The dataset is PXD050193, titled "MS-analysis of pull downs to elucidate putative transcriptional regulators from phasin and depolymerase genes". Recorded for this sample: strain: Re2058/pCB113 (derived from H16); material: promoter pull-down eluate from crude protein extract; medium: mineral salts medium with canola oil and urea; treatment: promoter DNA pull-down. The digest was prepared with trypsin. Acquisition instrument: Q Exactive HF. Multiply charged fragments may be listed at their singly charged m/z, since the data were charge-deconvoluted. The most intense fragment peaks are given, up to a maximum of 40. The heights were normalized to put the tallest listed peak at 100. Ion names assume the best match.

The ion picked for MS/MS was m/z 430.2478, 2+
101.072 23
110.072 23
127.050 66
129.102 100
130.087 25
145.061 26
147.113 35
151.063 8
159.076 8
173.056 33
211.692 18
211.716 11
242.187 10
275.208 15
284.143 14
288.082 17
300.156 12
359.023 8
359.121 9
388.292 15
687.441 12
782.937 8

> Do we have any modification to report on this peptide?
No modification to report.

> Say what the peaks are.
129.102 -> y1-H2O+; 147.113 -> y1+; 173.056 -> b2+; 145.061 -> a2+; 130.087 -> y1-NH3+; 288.082 -> b3+; 275.208 -> y2+; 388.292 -> y3+; 687.441 -> y6+; 300.156 -> internal DAI; 359.121 -> b4+

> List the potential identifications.
GDDAILKK
Estimated probability: 0.99
Other possibilities: nothing close

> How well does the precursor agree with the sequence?
Using the theoretical m/z of 430.2478, one obtains an error of 0.0 ppm.

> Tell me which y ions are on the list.
y1, y2, y3 and y6.